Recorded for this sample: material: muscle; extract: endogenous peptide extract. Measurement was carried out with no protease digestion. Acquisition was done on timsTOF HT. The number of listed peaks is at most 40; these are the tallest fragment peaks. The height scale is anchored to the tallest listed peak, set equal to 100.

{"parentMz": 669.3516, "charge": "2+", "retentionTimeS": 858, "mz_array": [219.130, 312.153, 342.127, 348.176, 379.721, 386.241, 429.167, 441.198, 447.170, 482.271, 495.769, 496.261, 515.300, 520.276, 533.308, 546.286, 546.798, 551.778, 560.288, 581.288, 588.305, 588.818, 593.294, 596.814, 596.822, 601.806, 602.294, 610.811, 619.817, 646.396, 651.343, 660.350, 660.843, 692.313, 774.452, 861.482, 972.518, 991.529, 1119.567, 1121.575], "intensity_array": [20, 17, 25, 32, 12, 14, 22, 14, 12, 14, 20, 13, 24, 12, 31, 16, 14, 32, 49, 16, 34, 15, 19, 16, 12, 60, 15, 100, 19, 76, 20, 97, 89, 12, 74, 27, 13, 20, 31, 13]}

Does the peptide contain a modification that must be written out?
Nope.

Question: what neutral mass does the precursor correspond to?
Applying (m/z − 1.00728) × 2 yields 1336.689 Da.

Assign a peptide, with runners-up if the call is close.
KEKFLQSEETV
Posterior probability: 99%
Other candidates: n/a

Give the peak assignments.
y3 = 348.176, b3 = 386.241, int. SEET = 447.170, b8^2 = 495.769, b4-H2O = 515.300, b4 = 533.308, b9-NH3^2 = 551.778, b9^2 = 560.288, b10-H2O^2 = 601.806, b10-NH3^2 = 602.294, b10^2 = 610.811, b5 = 646.396, parent-H2O^2 = 660.350, parent-NH3^2 = 660.843, y6 = 692.313, b6 = 774.452, b7 = 861.482, b8-H2O = 972.518, b9 = 1119.567

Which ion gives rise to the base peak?
The m/z 610.811 peak is b10^2, meaning the first 10 residues (KEKFLQSEET), charge 2+.

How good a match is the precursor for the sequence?
Since the calculated m/z is 669.3510, the error works out to +0.9 ppm.